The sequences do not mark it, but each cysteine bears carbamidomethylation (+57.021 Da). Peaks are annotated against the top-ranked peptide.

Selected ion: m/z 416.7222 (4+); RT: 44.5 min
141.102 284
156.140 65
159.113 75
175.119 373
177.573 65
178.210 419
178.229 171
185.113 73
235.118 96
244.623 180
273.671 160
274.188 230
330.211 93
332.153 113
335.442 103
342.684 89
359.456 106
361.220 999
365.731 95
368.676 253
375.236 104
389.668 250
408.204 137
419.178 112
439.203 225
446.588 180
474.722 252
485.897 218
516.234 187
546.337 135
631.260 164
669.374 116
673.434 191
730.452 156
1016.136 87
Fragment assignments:
* 175.119 = y1 +R
* 274.188 = y2 +V
* 361.220 = y3 +S
* 631.260 = b6
* 389.668 = b7^2 +F
* 439.203 = b8^2 +V
* 474.722 = b9^2 +A
* 419.178 = int. HSGH
* 516.234 = int. PHSGH
Suggested sequence: DPHSGHFVALK[GG]SVR (confidence 99%)
Modified residues: a diglycine remnant of ubiquitin on K11 | Monoisotopic mass: 1662.8590 Da | Precursor error: +0.4 ppm | Matched intensity: 43% | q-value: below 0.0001 | From protein: Cyclin-dependent kinase 4 (CDK4, P11802)

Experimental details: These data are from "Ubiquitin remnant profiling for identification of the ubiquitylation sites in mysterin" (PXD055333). Source species: Homo sapiens. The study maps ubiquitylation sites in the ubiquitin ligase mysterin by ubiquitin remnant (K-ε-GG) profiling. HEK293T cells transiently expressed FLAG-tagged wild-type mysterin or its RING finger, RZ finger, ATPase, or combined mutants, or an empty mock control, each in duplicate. The sample: strain: HEK293T; material: cells; extract: K-ε-GG ubiquitin remnant peptide enrichment. Digestion enzyme: trypsin. Mass spectrometer Orbitrap Fusion Lumos, fragmentation HCD.